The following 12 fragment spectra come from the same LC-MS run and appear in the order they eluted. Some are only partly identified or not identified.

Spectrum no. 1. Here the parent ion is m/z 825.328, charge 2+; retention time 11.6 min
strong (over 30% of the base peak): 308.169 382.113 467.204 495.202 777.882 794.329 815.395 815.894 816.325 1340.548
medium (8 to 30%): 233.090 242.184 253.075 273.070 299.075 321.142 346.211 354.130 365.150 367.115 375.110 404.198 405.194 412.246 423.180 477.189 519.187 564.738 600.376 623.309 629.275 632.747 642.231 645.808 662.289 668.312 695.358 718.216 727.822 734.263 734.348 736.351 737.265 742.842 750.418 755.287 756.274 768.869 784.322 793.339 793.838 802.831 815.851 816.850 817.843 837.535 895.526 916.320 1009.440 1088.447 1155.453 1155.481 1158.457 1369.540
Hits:
- C[+39.9949]HTIM[+15.9949]NC[+57.0215]TQTC[+57.0215]PK - 45%
- anything else - 55%
Marked peaks:
* 253.075 = a2
* 354.130 = a3
* 382.113 = b3
* 404.198 = y3
* 467.204 = a4
* 477.189 = b4-H2O
* 495.202 = b4
* 642.231 = b5
* 734.348 = y6
* 756.274 = b6
* 816.325 = precursor-H2O^2
* 916.320 = b7
* 1155.453 = y9

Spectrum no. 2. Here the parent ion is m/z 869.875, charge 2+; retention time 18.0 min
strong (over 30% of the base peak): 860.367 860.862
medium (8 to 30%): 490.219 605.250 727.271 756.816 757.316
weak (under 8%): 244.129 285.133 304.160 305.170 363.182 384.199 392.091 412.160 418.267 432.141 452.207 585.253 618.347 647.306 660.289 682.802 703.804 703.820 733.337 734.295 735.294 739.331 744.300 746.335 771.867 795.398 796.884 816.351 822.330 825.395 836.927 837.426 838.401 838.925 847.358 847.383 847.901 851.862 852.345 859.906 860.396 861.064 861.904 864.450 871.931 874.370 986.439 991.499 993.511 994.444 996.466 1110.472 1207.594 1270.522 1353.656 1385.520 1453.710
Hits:
- QPKDC[+57.0215]DFLEDGEER selected as M+1 - 99%
Marked peaks:
* 244.129 = int. KD
* 304.160 = y2
* 452.207 = b4-NH3
* 490.219 = y4
* 605.250 = y5
* 727.271 = b6-NH3
* 734.295 = y6
* 735.294 = y6 13C
* 744.300 = b6
* 756.816 = y12^2
* 757.316 = y12^2 13C
* 847.383 = y7
* 860.367 = precursor-H2O^2
* 860.862 = precursor-NH3^2
* 986.439 = b8-H2O
* 994.444 = y8

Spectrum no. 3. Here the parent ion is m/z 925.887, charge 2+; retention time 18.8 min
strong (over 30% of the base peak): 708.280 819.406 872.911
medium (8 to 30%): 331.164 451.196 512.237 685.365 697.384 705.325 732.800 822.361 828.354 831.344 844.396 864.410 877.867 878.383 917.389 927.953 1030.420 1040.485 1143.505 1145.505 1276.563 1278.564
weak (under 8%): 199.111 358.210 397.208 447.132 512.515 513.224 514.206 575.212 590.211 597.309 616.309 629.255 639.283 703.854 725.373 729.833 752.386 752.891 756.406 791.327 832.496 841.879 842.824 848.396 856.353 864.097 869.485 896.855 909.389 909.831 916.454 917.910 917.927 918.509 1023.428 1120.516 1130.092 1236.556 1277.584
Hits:
- C[+39.9949]TSDKPGVSDIPC[+57.0215]C[+57.0215]SGK - 35%
- anything else - 65%
Marked peaks:
* 451.196 = y4
* 575.212 = b5
* 708.280 = y6
* 828.354 = b8
* 1023.428 = y9
* 1030.420 = b10
* 1143.505 = b11
* 1276.563 = y12

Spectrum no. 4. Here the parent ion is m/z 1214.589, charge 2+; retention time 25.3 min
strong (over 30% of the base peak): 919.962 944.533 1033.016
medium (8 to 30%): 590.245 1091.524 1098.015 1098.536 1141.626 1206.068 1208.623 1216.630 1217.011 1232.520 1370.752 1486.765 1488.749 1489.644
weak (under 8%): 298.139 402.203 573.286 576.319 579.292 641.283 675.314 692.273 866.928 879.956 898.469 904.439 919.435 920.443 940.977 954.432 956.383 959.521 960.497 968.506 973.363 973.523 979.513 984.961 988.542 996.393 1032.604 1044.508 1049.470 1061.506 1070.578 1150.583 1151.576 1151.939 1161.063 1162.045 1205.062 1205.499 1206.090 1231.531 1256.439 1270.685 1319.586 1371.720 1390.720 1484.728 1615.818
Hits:
- YAEPEPQEGASAGAPSPTLELASR - 60%
- anything else - 40%
Marked peaks:
* 590.245 = b5
* 919.962 = y19^2
* 973.523 = y9
* 1033.016 = y21^2
* 1070.578 = y10
* 1141.626 = y11
* 1206.068 = precursor-NH3^2

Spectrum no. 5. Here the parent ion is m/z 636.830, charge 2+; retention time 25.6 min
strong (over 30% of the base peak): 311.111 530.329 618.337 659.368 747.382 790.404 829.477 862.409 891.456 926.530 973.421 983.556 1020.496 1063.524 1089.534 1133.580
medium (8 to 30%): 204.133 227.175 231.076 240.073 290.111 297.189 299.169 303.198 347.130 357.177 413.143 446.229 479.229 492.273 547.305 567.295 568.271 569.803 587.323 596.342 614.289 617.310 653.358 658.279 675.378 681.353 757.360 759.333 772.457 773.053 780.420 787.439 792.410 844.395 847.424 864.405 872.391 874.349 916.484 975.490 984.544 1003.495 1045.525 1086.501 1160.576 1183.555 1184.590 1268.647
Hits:
- AW[+31.9898]GPGLEGGIVGK - 90%
Marked peaks:
* 204.133 = y2
* 290.111 = b2
* 303.198 = y3
* 347.130 = b3
* 357.177 = int. GLEG
* 492.273 = y11^2
* 530.329 = y6
* 614.289 = b6
* 659.368 = y7
* 772.457 = y8
* 829.477 = y9
* 926.530 = y10
* 983.556 = y11
* 1184.590 = y12-NH3

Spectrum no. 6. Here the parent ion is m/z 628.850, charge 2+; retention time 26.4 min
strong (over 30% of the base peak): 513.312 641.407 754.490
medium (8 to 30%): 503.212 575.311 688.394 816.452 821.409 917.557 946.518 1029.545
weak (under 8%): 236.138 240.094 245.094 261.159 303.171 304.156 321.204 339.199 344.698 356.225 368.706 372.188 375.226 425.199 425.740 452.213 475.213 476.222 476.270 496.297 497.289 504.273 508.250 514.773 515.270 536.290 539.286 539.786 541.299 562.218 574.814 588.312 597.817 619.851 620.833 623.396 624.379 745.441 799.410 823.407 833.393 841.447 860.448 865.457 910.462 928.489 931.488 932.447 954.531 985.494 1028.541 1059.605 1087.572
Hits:
- [-18.0106]-EDLYLKPIQR - 70%
- anything else - 30%
Marked peaks:
* 321.204 = y5^2
* 339.199 = int. PIQ
* 503.212 = b4
* 513.312 = y4
* 619.851 = precursor-H2O^2
* 624.379 = y5-NH3
* 641.407 = y5
* 754.490 = y6
* 841.447 = b7
* 917.557 = y7
* 954.531 = b8

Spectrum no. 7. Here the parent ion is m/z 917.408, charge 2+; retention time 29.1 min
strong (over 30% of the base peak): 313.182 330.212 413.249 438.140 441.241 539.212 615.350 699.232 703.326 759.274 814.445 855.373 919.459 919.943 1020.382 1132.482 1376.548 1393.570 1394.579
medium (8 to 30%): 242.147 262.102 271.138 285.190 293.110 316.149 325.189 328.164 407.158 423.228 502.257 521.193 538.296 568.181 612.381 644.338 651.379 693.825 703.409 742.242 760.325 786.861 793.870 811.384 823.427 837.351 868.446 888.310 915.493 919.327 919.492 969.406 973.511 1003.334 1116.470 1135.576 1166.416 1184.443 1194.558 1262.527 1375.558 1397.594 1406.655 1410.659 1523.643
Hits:
- GIAAQPLYTGYC[+57.0215]NYEN - 99%
Marked peaks:
* 242.147 = b3
* 262.102 = y2
* 271.138 = int. AAQ
* 285.190 = a4
* 313.182 = b4
* 407.158 = y3-H2O
* 413.249 = a5
* 423.228 = b5-H2O
* 438.140 = int. YC[+57.0215]N
* 441.241 = b5
* 521.193 = y4-H2O
* 538.296 = b6
* 539.212 = y4
* 651.379 = b7
* 699.232 = y5
* 814.445 = b8
* 915.493 = b9
* 919.327 = y7
* 1003.334 = y8-NH3
* 1020.382 = y8
* 1135.576 = b11
* 1166.416 = y9-NH3
* 1375.558 = y11-H2O
* 1376.548 = y11-NH3
* 1393.570 = y11
* 1394.579 = y11 13C

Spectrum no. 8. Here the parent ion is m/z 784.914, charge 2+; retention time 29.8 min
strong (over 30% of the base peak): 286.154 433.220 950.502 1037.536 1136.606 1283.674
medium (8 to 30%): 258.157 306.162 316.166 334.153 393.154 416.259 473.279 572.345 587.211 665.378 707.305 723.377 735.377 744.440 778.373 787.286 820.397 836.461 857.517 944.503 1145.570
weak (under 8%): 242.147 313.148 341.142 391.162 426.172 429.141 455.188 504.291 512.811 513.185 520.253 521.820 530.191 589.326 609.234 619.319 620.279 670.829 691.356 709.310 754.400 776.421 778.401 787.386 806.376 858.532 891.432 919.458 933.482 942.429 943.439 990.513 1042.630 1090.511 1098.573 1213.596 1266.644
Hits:
- VWFVSNIDGT[-18.0106]HIAK - 45%
- VWFVSNID[-18.0106]GTHIAK - 35%
- anything else - 20%
Marked peaks for the first candidate:
* 258.157 = a2
* 286.154 = b2
* 306.162 = int. WF-CO
* 334.153 = int. WF
* 433.220 = b3
* 520.253 = int. WFVS
* 619.319 = b5
* 723.377 = y7
* 735.377 = y13^2
* 836.461 = y8
* 933.482 = y9-NH3
* 950.502 = y9
* 1037.536 = y10
* 1136.606 = y11
* 1266.644 = y12-NH3
* 1283.674 = y12

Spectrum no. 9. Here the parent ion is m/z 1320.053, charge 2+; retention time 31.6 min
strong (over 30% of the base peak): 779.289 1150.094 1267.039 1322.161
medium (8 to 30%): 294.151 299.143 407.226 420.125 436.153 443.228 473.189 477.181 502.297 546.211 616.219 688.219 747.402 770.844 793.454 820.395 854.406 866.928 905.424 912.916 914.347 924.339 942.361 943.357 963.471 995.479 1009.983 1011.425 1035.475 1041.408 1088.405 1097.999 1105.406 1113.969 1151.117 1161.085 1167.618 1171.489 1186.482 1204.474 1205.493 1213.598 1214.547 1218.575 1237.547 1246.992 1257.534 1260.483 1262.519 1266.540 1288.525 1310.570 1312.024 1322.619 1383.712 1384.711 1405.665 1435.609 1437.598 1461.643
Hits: no peptide assigned

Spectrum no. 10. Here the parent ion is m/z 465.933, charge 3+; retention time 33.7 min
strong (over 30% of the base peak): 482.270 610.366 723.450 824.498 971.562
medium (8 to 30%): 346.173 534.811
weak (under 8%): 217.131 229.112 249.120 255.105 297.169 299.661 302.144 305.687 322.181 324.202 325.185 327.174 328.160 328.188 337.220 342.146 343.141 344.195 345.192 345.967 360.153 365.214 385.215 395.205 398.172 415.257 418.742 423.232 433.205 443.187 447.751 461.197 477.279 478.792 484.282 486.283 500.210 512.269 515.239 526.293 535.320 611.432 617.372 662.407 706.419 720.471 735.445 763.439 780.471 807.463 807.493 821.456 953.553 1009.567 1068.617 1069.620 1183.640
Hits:
- VLDPFTIKPLD[-18.0106]R - 85%
- anything else - 15%
Marked peaks:
* 249.120 = int. FT
* 255.105 = y2-NH3
* 297.169 = y5-NH3^2
* 305.687 = y5^2
* 328.188 = b3
* 346.173 = int. PFT
* 360.153 = int. DPF
* 385.215 = y3
* 477.279 = y8-H2O^2
* 482.270 = y4
* 486.283 = y8^2
* 526.293 = y9-NH3^2
* 534.811 = y9^2
* 610.366 = y5
* 706.419 = y6-NH3
* 723.450 = y6
* 807.463 = y7-NH3
* 824.498 = y7
* 953.553 = y8-H2O
* 971.562 = y8
* 1068.617 = y9
* 1183.640 = y10

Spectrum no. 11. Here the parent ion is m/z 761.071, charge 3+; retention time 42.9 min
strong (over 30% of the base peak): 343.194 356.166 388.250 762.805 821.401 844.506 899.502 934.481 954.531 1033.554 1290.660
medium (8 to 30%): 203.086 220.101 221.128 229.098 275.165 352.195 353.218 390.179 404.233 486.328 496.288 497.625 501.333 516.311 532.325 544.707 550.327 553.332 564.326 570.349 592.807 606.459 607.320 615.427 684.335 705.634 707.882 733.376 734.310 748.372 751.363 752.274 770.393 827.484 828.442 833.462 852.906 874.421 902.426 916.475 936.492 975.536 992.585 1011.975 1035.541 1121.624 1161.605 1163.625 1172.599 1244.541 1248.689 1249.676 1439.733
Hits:
- C[+39.9949]IVQVTHLVQEFTEIIIQK - 70%
- anything else - 30%
Marked peaks:
* 229.098 = a2
* 352.195 = int. THL
* 356.166 = b3
* 388.250 = y3
* 496.288 = y8^2
* 501.333 = y4
* 684.335 = b6
* 821.401 = b7
* 827.484 = y7-NH3
* 844.506 = y7
* 899.502 = y15^2
* 916.475 = b8-H2O
* 934.481 = b8
* 954.531 = y16-H2O^2
* 1033.554 = b9
* 1161.605 = b10
* 1248.689 = y10
* 1290.660 = b11

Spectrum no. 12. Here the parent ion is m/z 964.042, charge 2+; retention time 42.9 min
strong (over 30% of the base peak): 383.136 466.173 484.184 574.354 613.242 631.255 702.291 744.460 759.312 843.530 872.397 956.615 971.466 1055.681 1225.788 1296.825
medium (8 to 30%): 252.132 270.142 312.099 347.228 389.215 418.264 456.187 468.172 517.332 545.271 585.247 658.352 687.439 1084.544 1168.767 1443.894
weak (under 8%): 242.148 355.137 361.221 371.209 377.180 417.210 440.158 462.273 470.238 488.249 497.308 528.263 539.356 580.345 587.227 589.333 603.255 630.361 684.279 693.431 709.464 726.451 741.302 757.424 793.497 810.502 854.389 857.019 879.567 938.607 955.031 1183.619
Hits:
- C[+39.9949]APATFAGLVLVGLGVATVK - 75%
- anything else - 25%
Marked peaks:
* 242.148 = int. AGL
* 252.132 = int. PAT-H2O
* 270.142 = int. PAT
* 312.099 = b3
* 347.228 = y3
* 377.180 = int. TFAG
* 383.136 = b4
* 417.210 = int. PATF
* 418.264 = y4
* 466.173 = b5-H2O
* 484.184 = b5
* 488.249 = int. PATFA
* 517.332 = y5
* 545.271 = int. PATFAG
* 574.354 = y6
* 603.255 = a6
* 613.242 = b6-H2O
* 631.255 = b6
* 684.279 = b7-H2O
* 687.439 = y7
* 702.291 = b7
* 726.451 = y8-H2O
* 741.302 = b8-H2O
* 744.460 = y8
* 759.312 = b8
* 843.530 = y9
* 854.389 = b9-H2O
* 857.019 = y18^2
* 872.397 = b9
* 938.607 = y10-H2O
* 955.031 = precursor-H2O^2
* 956.615 = y10
* 971.466 = b10
* 1055.681 = y11
* 1084.544 = b11
* 1168.767 = y12
* 1183.619 = b12
* 1225.788 = y13
* 1296.825 = y14
* 1443.894 = y15

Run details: Sampled organism(s): Mus musculus. Macrophages isolated from spleen and liver, plus peripheral blood mononuclear cells, from mice; metabolomic and proteomic LC-MS on a timsTOF Pro 2. The sample: material: spleen macrophages; health: beta-thalassemia; genotype: Hbbth3/+ (heterozygous beta1/beta2 globin deletion). Digestion of the proteins employed trypsin. The mass spectrometer used for acquisition was timsTOF Pro 2.